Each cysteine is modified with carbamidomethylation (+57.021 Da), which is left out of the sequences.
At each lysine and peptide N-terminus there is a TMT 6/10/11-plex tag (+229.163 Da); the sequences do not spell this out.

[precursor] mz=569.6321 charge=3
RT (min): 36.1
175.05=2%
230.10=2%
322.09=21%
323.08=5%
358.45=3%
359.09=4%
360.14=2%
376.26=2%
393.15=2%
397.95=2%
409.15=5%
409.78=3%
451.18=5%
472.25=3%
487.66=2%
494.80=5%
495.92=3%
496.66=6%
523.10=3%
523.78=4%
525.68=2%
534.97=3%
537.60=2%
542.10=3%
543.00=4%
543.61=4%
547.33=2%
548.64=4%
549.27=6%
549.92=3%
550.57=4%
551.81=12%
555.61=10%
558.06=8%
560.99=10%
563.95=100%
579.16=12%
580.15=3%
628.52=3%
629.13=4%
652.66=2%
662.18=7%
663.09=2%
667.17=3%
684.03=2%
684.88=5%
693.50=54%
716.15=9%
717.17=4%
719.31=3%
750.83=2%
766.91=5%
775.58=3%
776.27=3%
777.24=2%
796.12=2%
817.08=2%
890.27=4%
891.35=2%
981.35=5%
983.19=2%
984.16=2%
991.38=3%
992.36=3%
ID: YGIVGGNTHQEFR, 0.98
Molecular formula: C73[13C]4H116N21[15N]O22; Monoisotopic mass: 1705.8739 Da; Precursor error: +0.3 ppm; Backbone bonds with an ion: 10 of 12; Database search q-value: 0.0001; Protein match: Protocadherin Fat 4 (Fat4, Q2PZL6); Residues: 2191-2203; Organism: Mus musculus; Measured neutral mass: 1705.874 Da; Residues the ladder does not order: G2-V4
Peak identities:
693.50 → b11++
322.09 → y2
579.16 → y4
560.99 → y4-H2O
555.61 → b9-H2O++
716.15 → y5
662.18 → b4
451.18 → y3
766.91 → b12++
494.80 → y8++
409.15 → y6++
890.27 → b7
717.17 → y5 iso1
580.15 → y4 iso1
719.31 → b5
776.27 → b6
523.10 → y9++
991.38 → b8
663.09 → b4 iso1
891.35 → b7 iso1
393.15 → b1

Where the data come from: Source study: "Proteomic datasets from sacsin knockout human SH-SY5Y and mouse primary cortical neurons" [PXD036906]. The analysed material came from Mus musculus. Digestion enzyme: trypsin. Fragmented by CID. Fragment m/z values are accurate only to about 0.5.